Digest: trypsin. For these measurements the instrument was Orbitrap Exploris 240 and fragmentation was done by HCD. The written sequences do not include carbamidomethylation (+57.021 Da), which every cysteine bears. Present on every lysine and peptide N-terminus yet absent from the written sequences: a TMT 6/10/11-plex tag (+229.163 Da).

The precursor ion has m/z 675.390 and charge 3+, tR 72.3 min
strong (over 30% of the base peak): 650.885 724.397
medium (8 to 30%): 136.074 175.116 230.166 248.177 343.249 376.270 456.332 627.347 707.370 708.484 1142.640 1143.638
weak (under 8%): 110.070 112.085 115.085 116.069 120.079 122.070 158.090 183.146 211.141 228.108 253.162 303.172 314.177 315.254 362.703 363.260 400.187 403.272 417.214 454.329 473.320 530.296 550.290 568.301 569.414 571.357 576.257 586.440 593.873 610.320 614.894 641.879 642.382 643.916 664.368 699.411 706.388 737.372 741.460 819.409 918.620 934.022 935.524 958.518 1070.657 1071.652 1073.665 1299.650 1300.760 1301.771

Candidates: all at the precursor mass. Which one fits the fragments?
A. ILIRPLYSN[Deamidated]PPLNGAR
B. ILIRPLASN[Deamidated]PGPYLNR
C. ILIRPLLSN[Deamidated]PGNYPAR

A: ILIRPLYSN[Deamidated]PPLNGAR. The counts of b and y ions that match are 16 for A, 6 for B and 6 for C.

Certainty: 98%
Explained peaks: 112.085 = imm. R-NH3, 136.074 = imm. Y, 158.090 = y_1-NH3, 175.116 = y_1, 183.146 = internal PL-CO, 211.141 = internal PL, 230.166 = intact tag, 303.172 = y_3, 314.177 = y_6++, 315.254 = a_1, 343.249 = b_1, 362.703 = y_7++, 363.260 = b_4++, 400.187 = y_4-NH3, 403.272 = b_5-NH3++, 417.214 = y_4, 456.332 = b_2, 530.296 = y_5, 550.290 = internal PPLNGA, 569.414 = b_3, 576.257 = internal PLYSN[Deamidated], 610.320 = y_6-NH3, 627.347 = y_6, 641.879 = b_9-H2O++, 650.885 = b_9++, 699.411 = b_10++, 707.370 = y_7-NH3, 708.484 = b_4-NH3, 724.397 = y_7, 918.620 = b_6-NH3, 1299.650 = y_12, 1300.760 = b_9, 1301.771 = b_9 isotope